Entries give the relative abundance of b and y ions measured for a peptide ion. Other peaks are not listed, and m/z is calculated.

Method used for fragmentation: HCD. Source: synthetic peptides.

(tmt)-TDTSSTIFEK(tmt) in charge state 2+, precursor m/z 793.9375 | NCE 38
- 331.218  25 = b1
- 376.276  81 = y1
- 446.245  100 = b2
- 505.318  36 = y2
- 547.292  20 = b3
- 634.325  22 = b4
- 652.387  56 = y3
- 721.357  22 = b5
- 765.471  19 = y4
- 822.404  45 = b6
- 866.518  12 = y5
- 935.488  31 = b7
- 953.551  12 = y6
- 1040.583  11 = y7
- 1082.557  17 = b8
- 1141.630  19 = y8
- 1211.599  17 = b9
- 1256.657  9 = y9

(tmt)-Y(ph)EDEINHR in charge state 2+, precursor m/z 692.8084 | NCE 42
- 175.119  100 = y1
- 312.178  14 = y2
- 426.221  7 = y3
- 473.200  14 = b1
- 539.305  11 = y4
- 602.242  7 = b2
- 668.347  25 = y5
- 717.269  34 = b3
- 783.374  7 = y6
- 846.312  26 = b4
- 1073.439  13 = b6

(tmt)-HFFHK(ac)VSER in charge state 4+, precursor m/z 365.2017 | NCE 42
- 175.119  82 = y1
- 184.118  12 = b1^2
- 257.652  3 = b2^2
- 304.162  14 = y2
- 367.229  100 = b1
- 391.194  60 = y3
- 399.217  5 = y6^2
- 399.716  3 = b4^2
- 490.262  22 = y4
- 514.298  54 = b2
- 660.367  11 = y5
- 661.366  28 = b3
- 797.426  1 = y6
- 798.425  2 = b4

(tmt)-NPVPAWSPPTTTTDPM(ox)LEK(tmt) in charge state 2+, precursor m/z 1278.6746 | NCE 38
- 344.213  89 = b1
- 376.276  29 = y1
- 441.266  59 = b2
- 505.318  13 = y2
- 540.334  100 = b3
- 618.402  9 = y3
- 637.387  3 = b4
- 708.424  20 = b5
- 788.411  5 = y12^2
- 862.491  22 = y5
- 894.503  12 = b6
- 977.518  2 = y6
- 981.536  14 = b7
- 1575.814  2 = y12

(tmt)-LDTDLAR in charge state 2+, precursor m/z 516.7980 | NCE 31
- 175.119  38 = y1
- 246.156  3 = y2
- 343.254  7 = b1
- 359.240  80 = y3
- 458.281  30 = b2
- 474.267  1 = y4
- 559.329  3 = b3
- 575.315  31 = y5
- 674.356  100 = b4
- 690.342  9 = y6
- 787.440  27 = b5
- 858.477  23 = b6

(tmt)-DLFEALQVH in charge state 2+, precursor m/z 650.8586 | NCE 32
- 156.077  100 = y1
- 255.145  33 = y2
- 345.197  6 = b1
- 383.204  3 = y3
- 458.281  9 = b2
- 496.288  2 = y4
- 567.325  2 = y5
- 605.350  12 = b3
- 734.392  42 = b4
- 805.429  90 = b5
- 918.513  66 = b6
- 1046.572  86 = b7
- 1145.640  38 = b8

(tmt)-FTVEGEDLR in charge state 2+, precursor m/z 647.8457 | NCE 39
- 175.119  22 = y1
- 288.203  100 = y2
- 377.239  11 = b1
- 403.230  3 = y3
- 478.286  11 = b2
- 577.355  6 = b3
- 589.294  6 = y5
- 706.397  8 = b4
- 718.337  2 = y6
- 763.419  4 = b5
- 817.405  2 = y7
- 892.461  3 = b6
- 918.453  4 = y8
- 1007.488  17 = b7
- 1120.572  1 = b8

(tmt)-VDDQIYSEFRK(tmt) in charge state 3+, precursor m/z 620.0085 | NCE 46
- 266.692  1 = y2^2
- 329.239  15 = b1
- 340.226  12 = y3^2
- 376.276  42 = y1
- 404.748  1 = y4^2
- 444.266  30 = b2
- 448.264  2 = y5^2
- 529.795  1 = y6^2
- 532.377  1 = y2
- 559.292  100 = b3
- 586.337  1 = y7^2
- 650.367  5 = y8^2
- 679.445  5 = y3
- 687.351  66 = b4
- 707.880  3 = y9^2
- 765.393  1 = y10^2
- 800.435  16 = b5
- 808.488  1 = y4
- 895.520  5 = y5
- 963.498  3 = b6
- 1050.531  1 = b7
- 1058.583  9 = y6
- 1171.667  2 = y7
- 1179.573  2 = b8
- 1299.726  1 = y8

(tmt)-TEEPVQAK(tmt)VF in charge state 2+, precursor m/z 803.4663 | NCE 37
- 331.218  26 = b1
- 460.260  55 = b2
- 589.303  100 = b3
- 622.413  26 = y3
- 671.393  78 = b8^2
- 686.356  23 = b4
- 693.450  38 = y4
- 720.927  33 = b9^2
- 785.424  36 = b5
- 821.508  29 = y5
- 913.483  47 = b6
- 920.577  7 = y6
- 984.520  30 = b7
- 1017.629  78 = y7
- 1146.672  15 = y8
- 1275.715  16 = y9

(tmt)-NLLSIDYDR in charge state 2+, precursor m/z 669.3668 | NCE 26
- 175.119  68 = y1
- 290.146  2 = y2
- 344.213  16 = b1
- 453.209  99 = y3
- 457.297  18 = b2
- 568.236  4 = y4
- 570.381  22 = b3
- 657.413  13 = b4
- 681.320  3 = y5
- 768.352  11 = y6
- 770.497  11 = b5
- 881.436  13 = y7
- 885.524  100 = b6
- 994.520  12 = y8
- 1048.588  7 = b7
- 1163.615  51 = b8

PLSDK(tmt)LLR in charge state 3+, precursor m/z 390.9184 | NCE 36
- 175.119  73 = y1
- 211.144  8 = b2
- 288.203  6 = y2
- 298.176  1 = b3
- 379.776  51 = y4^2
- 385.734  2 = b5^2
- 401.287  6 = y3
- 437.290  10 = y5^2
- 480.806  100 = y6^2
- 537.348  85 = y7^2
- 960.604  1 = y6

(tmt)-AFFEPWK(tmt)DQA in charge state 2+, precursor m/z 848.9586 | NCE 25
- 301.207  17 = b1
- 448.276  13 = b2
- 487.269  2 = y6^2
- 595.344  10 = b3
- 682.892  19 = b7^2
- 690.398  3 = y4
- 724.387  48 = b4
- 740.405  100 = b8^2
- 804.435  35 = b9^2
- 973.530  39 = y6
- 1007.519  4 = b6
- 1102.573  7 = y7
- 1249.641  7 = y8